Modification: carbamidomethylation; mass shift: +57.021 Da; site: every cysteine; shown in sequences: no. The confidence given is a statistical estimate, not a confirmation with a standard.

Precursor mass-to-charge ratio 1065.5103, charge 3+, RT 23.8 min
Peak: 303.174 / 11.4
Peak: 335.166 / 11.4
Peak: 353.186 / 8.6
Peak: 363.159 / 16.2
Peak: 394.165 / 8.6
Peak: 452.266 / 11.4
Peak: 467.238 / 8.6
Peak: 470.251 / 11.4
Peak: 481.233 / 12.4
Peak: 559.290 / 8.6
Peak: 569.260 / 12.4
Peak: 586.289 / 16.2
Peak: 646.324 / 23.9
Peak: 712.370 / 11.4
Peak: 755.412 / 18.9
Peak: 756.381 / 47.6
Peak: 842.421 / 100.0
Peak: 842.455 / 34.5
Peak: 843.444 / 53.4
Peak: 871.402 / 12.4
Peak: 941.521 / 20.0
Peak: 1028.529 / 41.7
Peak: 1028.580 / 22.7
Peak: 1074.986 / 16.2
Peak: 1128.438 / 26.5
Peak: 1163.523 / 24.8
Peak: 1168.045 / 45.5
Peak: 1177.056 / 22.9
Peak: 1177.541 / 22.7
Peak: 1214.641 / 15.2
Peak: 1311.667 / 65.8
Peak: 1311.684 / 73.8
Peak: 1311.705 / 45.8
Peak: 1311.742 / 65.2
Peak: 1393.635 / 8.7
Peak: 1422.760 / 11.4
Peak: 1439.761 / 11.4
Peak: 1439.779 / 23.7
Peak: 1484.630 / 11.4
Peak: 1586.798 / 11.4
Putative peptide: SALQDAGIDYESAEASFQPSVSVPVDLDGAR
Confidence: fairly high
Modified residues: none
Formula: C137H212N36O52
Share of listed intensity explained: 41%
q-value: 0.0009
Residues whose order the peaks leave open: S1-A6, G7-I8, Y10-E11, S12-S16, S20-V21, P24-V25, D26-D28, G29-R31
Ion assignments: y3 (303.174), b6-17 (569.260), b6 (586.289), y6 (646.324), b8 (756.381), y8 (842.421), b9 (871.402), y9 (941.521), y10 (1028.529), b11 (1163.523), y12 (1214.641), y13 (1311.684), y14 (1439.761), y15 (1586.798)

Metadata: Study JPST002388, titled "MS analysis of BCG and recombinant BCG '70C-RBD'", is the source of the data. Recorded for this sample: organism: Mycobacterium bovis BCG; medium: Sauton medium; extract: SDS-PAGE gel band, in-gel trypsin digest. Protease: trypsin. Mass spectrometer: TripleTOF 5600.